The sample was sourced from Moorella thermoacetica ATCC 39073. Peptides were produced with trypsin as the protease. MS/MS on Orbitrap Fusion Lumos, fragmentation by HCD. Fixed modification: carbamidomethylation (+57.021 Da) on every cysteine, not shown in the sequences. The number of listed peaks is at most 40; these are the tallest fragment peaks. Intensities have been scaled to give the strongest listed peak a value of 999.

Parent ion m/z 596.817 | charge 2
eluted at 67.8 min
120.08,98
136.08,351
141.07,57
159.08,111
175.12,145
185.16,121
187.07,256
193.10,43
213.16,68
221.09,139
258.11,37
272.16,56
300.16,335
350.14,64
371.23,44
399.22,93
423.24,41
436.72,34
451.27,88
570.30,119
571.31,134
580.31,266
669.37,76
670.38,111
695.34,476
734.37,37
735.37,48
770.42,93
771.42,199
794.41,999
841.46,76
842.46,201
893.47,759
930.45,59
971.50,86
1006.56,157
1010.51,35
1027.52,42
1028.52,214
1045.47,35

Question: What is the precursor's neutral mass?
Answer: 1191.619 Da, which is the difference m/z − 1.00728 multiplied by 2.

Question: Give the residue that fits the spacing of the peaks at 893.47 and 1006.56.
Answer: A residue mass of 113.08, that of leucine or isoleucine (L/I), matches the observed gap of 113.09.

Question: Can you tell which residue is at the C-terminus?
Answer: R = arginine.

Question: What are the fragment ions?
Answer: 175.12 [y1], 451.27 [y3], 580.31 [y4], 695.34 [y5], 794.41 [y6], 893.47 [y7], 1006.56 [y8], 187.07 [b2], 300.16 [b3], 399.22 [b4], 159.08 [a2], 272.16 [a3], 371.23 [a4], 185.16 [internal IV-CO], 213.16 [internal IV], 136.08 [immonium Y]

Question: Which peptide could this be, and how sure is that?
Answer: GEIVVDEYLR - 99%
Probably mixed in: YGEATVFFTR, charge 2, m/z 595.80; its peaks: 221.09 [b2], 350.14 [b3], 423.24 [y3], 570.30 [y4], 669.37 [y5], 770.42 [y6], 841.46 [y7], 1027.52 [y9]